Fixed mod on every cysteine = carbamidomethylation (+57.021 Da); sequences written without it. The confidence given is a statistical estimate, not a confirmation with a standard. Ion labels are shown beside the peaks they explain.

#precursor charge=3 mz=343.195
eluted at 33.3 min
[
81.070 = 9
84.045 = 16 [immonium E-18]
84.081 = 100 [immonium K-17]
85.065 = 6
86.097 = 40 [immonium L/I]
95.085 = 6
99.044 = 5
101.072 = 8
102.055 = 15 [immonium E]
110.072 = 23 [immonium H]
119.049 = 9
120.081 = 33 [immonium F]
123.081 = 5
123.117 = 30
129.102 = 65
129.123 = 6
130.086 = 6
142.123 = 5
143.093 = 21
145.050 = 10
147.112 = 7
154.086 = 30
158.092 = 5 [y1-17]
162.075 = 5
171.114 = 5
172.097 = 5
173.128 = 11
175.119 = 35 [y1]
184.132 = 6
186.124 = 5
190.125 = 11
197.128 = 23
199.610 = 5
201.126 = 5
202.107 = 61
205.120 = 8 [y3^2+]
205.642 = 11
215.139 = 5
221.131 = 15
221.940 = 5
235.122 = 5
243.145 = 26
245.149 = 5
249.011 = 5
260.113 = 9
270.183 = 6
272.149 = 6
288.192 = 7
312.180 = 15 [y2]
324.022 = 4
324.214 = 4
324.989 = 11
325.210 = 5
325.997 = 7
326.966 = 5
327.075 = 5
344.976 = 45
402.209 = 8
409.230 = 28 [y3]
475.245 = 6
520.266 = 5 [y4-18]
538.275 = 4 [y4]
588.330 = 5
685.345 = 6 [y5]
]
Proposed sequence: KLTFEPHR
Certainty: 99%
Mods: none
Share of listed intensity explained: 37%
Protein: HECT-type E3 ubiquitin transferase (Herc1, E9PZP8)
Position in protein: 448-455
Protein's organism: Mus musculus
Measured neutral mass: 1026.563 Da
Stretches of unproven order: K1-T3

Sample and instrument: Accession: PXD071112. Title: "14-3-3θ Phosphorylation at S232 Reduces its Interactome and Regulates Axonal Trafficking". The sample is from Mus musculus. Conditions of this sample: material: cerebral cortex; genotype: Cre control; sex: male; time: 3 months of age; extract: anti-14-3-3θ immunoprecipitation. Cleavage enzyme: trypsin. Fragment spectra were generated by HCD and measured on LTQ Orbitrap Velos.